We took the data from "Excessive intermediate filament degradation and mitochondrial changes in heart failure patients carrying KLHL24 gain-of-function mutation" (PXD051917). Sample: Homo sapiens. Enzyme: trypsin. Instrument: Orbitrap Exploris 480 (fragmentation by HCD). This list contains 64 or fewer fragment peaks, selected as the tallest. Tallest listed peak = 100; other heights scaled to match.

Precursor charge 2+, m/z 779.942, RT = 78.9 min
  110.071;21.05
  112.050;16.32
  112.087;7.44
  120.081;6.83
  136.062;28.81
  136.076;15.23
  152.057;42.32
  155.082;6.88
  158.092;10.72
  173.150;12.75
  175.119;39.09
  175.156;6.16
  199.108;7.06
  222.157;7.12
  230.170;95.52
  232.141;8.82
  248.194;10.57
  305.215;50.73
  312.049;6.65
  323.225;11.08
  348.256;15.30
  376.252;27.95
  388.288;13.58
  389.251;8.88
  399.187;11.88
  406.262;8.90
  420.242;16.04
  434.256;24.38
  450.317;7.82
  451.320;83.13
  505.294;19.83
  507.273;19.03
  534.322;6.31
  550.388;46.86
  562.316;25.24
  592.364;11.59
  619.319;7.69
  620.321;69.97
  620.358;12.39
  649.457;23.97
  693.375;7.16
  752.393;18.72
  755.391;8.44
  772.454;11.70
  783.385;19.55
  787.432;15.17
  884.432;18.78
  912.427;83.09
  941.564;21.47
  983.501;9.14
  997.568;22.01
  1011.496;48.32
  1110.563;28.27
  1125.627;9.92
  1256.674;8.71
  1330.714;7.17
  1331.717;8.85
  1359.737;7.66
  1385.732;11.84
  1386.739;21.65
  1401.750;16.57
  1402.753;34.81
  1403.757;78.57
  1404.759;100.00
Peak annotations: 305.215 whole tag, 175.119 y1, 562.316 b2, 434.256 b1, 997.568 y9, 787.432 y7, 772.454 b4, 158.092 y1-NH3, 1125.627 y10, 406.262 a1, 389.251 y3, 112.087 immonium R-NH3, 534.322 a2
Putative peptide: (tmtpro)-EQPLPTAEITR (0.90)
Mods: a TMTpro tag on the N-terminus
Elemental formula: C62[13C]7H116N16[15N]2O22
Monoisotopic mass: 1557.8687 Da
Share of listed intensity explained: 16%
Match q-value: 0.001
Protein: Zinc finger protein 777 (ZNF777, Q9ULD5)
Residues: 175-185
Measured neutral mass: 1557.869 Da
Residues the ladder does not order: P3-L4, P5-E8, I9-T10